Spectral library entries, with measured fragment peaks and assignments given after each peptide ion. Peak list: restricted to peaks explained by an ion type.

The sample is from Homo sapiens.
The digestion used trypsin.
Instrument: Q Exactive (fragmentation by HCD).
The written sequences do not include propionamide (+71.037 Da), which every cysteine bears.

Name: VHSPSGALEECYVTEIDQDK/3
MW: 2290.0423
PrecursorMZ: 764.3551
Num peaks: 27
215.139 80 internal LE-28
231.097 119 internal TE
237.135 194 b2
243.133 98 internal LE
244.093 71 internal DQ
259.093 74 internal EE
262.139 157 y2
324.167 151 b3
372.186 126 y3-18
373.172 162 y3-17
390.197 172 y3
505.225 415 y4
618.307 473 y5
636.310 388 b7
729.343 64 y6-18
731.388 68 b8-18
747.352 332 y6
749.394 360 b8
848.400 999 y7
878.438 261 b9
947.468 544 y8
989.469 70 b10-18
1007.480 359 b10
1110.531 304 y9
1181.520 146 b11
1284.575 115 y10
1344.595 112 b12
Match probability: 0.99